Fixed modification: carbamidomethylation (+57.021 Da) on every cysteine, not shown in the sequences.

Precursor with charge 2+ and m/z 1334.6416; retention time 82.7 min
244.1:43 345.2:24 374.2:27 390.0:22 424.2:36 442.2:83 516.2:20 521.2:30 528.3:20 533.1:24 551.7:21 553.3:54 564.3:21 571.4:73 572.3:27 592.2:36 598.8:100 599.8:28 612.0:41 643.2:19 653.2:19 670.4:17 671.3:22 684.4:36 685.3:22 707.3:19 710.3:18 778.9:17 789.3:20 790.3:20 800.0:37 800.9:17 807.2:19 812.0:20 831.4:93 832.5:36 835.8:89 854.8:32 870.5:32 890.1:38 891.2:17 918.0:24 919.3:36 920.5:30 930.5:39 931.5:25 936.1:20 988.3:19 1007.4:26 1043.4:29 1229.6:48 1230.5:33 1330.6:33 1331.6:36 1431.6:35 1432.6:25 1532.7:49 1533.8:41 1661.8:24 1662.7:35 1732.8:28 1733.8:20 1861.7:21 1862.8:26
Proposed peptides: {"MLEM[Oxidation]ANTEAETTTGEIVFIEPTPK": 0.80, "M[Oxidation]LEMANTEAETTTGEIVFIEPTPK": 0.20}
Too few site-determining ions to place the modification firmly.
Observed mass: 2667.269 Da
Fragment ions (best match): {"244.1": "y2", "345.2": "y3", "374.2": "b3", "424.2": "y4-H2O", "442.2": "y4", "521.2": "b4", "553.3": "y5-H2O", "564.3": "a5", "571.4": "y5", "572.3": "y5 isotope", "592.2": "b5", "684.4": "y6", "789.3": "b7-H2O", "790.3": "b7-NH3", "807.2": "b7", "831.4": "y7", "832.5": "y7 isotope", "919.3": "b8-NH3", "930.5": "y8", "1007.4": "b9", "1229.6": "y11", "1230.5": "y11 isotope", "1330.6": "y12", "1431.6": "y13", "1432.6": "y13 isotope", "1532.7": "y14", "1533.8": "y14 isotope", "1661.8": "y15", "1732.8": "y16", "1733.8": "y16 isotope"}

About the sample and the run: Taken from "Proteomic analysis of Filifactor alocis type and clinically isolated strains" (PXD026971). Biological source: Filifactor alocis. Sample details: material: cells; medium: fastidious anaerobe agar; time: 3 days; extract: tryptic digest (PreOmics iST). The enzyme used for digestion was trypsin. Instrument = Orbitrap Fusion; fragmentation = HCD. Fragments were measured at unit resolution, so match them within 0.5 m/z.